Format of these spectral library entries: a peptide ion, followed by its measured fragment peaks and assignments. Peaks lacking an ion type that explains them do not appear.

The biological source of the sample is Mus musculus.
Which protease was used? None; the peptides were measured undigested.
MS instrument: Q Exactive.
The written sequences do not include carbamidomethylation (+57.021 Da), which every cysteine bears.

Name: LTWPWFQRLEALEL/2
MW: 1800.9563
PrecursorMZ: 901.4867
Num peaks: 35
101.071 2 Imm-Q
102.055 5 Imm-E
120.081 16 Imm-F
132.102 4 y1+
157.134 1 int. AL-CO
159.091 84 Imm-W
185.127 4 int. AL
187.143 7 a2+
197.128 10 b2-H2O+
215.138 9 b2+
243.133 33 y2-H2O+
256.142 4 int. WP-CO
260.138 2 int. TW-CO
270.122 1 int. TW-H2O
284.139 9 int. WP
288.133 2 int. TW
314.170 4 int. LEA
383.207 13 b3-H2O+
559.264 1 int. PWFQ
692.376 1 y11-H2O++
715.369 2 int. PWFQR
813.413 1 b6-H2O+
826.934 1 b13-H2O++
843.487 2 y7+
971.550 7 y8+
1098.535 2 b8-NH3+
1118.620 12 y9+
1228.655 2 b9+
1304.696 11 y10+
1357.711 10 b10+
1401.741 100 y11+
1410.723 5 b11-H2O+
1428.749 7 b11+
1541.803 13 b12+
1587.820 23 y12+
Match probability: 99%